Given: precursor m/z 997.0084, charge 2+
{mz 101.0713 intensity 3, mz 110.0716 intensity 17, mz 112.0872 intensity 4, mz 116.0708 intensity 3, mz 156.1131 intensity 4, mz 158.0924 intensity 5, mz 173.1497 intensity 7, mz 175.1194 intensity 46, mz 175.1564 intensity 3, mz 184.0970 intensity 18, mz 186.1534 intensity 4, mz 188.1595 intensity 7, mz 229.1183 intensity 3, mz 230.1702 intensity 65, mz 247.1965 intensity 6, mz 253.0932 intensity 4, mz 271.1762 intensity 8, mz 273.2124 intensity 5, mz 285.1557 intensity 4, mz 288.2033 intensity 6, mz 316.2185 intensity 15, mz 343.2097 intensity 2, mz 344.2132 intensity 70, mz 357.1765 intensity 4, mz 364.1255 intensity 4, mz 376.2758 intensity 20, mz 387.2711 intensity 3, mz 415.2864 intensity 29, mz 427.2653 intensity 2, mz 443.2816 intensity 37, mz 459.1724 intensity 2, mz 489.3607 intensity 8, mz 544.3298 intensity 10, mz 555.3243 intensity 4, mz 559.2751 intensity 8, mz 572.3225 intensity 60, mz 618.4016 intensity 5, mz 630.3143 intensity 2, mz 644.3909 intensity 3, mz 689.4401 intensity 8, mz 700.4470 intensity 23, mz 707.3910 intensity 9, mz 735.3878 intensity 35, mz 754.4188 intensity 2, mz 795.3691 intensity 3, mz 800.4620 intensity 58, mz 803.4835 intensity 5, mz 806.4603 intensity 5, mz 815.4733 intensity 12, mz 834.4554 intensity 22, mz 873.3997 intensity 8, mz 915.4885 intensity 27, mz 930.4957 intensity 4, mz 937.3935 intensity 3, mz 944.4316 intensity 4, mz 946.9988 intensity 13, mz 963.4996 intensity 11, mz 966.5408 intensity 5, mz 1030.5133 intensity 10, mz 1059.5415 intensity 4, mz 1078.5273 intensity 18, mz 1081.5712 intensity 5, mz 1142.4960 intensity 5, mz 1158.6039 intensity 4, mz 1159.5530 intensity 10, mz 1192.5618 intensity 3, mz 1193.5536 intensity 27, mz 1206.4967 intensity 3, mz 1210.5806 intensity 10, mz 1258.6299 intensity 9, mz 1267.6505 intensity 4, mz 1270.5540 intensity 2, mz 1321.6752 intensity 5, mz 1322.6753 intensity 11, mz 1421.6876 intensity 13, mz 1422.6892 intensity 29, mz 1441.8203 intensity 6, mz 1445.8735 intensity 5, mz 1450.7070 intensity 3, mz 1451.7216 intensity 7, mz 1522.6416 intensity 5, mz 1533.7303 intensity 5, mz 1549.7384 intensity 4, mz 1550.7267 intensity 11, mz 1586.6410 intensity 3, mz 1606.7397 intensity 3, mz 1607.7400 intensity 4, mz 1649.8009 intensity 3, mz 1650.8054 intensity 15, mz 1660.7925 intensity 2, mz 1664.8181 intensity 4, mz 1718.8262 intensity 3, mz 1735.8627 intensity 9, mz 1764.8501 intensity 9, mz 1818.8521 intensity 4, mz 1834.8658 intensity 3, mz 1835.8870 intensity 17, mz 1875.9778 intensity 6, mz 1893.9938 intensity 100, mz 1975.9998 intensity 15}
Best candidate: [TMT6plex]-NVEYVEDDK[Succinyl]QGVLR
Probability: 0.90
Other candidates: none in contention
Mods: a TMT 6/10/11-plex tag on the N-terminus and succinylation on K9 | Chemical formula: C83[13C]4H138N21[15N]O31 | Monoisotopic mass: 1992.0003 Da | Error: +1.0 ppm | Source protein: Small ribosomal subunit protein uS8 (rpsH, P66629) | Measured neutral mass: 1992.002 Da
Peaks accounted for:
ion	m/z
imm(Q)	101.0713
imm(R-NH3)	112.0872
y(1)-NH3	158.0924
y(1)	175.1194
int(VE)	229.1183
intact tag	230.1702
y(2)-NH3	271.1762
int(QGV)	285.1557
y(2)	288.2033
a(1)	316.2185
b(1)	344.2132
int(K[Succinyl]Q)	357.1765
y(3)	387.2711
a(2)	415.2864
y(4)-NH3	427.2653
b(2)	443.2816
int(DDK[Succinyl])	459.1724
a(3)	544.3298
y(5)-NH3	555.3243
b(3)	572.3225
a(4)	707.3910
b(4)	735.3878
b(11)-NH3^2	795.3691
y(6)	800.4620
a(5)	806.4603
b(5)	834.4554
y(7)	915.4885
b(6)	963.4996
y(8)	1030.5133
b(7)	1078.5273
y(9)	1159.5530
b(8)	1193.5536
y(10)	1258.6299
y(12)	1550.7267
b(11)	1606.7397
b(11) iso1	1607.7400
y(13)	1649.8009

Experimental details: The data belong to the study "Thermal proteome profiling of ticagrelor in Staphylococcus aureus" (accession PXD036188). Source species: Staphylococcus aureus. Protein cleavage by trypsin. The measurements were made on Q Exactive.